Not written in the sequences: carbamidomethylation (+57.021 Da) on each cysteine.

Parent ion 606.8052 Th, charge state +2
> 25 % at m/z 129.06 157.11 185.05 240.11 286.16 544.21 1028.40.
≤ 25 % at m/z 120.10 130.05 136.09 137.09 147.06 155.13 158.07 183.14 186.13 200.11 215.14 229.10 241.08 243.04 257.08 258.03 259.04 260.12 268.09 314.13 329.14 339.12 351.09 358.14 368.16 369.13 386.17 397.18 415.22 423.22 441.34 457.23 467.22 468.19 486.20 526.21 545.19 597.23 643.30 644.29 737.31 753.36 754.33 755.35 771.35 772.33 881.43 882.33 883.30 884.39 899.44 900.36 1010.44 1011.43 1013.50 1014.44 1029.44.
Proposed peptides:
* ALEQQVEEMK[Label:13C(6)15N(2)] [99%]
Modified residues: a heavy SILAC label on K10
Formula: C44[13C]6H85N11[15N]2O19S
Backbone bonds with an ion: 7 of 9
From protein: Myosin-9 (MYH9, P35579)
Residues: 1529-1538
Organism: Homo sapiens
Order not fixed by the main ion series: A1-L2, E8-M9
Interpreted peaks:
  157.11 a(2)
  185.05 b(2)
  544.21 y(4)
  1028.40 y(8)
  286.16 y(2) or a(3)
  643.30 y(5)
  771.35 y(6)
  754.33 y(6)-NH3
  137.09 y(1)-H2O
  397.18 y(3)-H2O
  1029.44 y(8) iso1
  155.13 y(1)
  415.22 y(3)
  899.44 y(7)
  441.34 y(7)-H2O(2+)
  526.21 y(4)-H2O
  1010.44 y(8)-H2O
  755.35 y(6)-NH3 iso1
  881.43 y(7)-H2O
  753.36 y(6)-H2O
  644.29 y(5) iso1
  772.33 y(6) iso1
  545.19 y(4) iso1
  314.13 b(3)
  900.36 y(7) iso1
  386.17 y(6)(2+)
  268.09 y(2)-H2O

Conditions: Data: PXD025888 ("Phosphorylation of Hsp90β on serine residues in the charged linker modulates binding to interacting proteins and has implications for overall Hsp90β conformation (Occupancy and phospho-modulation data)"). The sample originates from Homo sapiens. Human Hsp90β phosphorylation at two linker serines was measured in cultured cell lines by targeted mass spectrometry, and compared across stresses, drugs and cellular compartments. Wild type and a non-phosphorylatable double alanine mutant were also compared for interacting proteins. Instrument used: Orbitrap Fusion. Expect fragment mass errors of up to 0.5 m/z.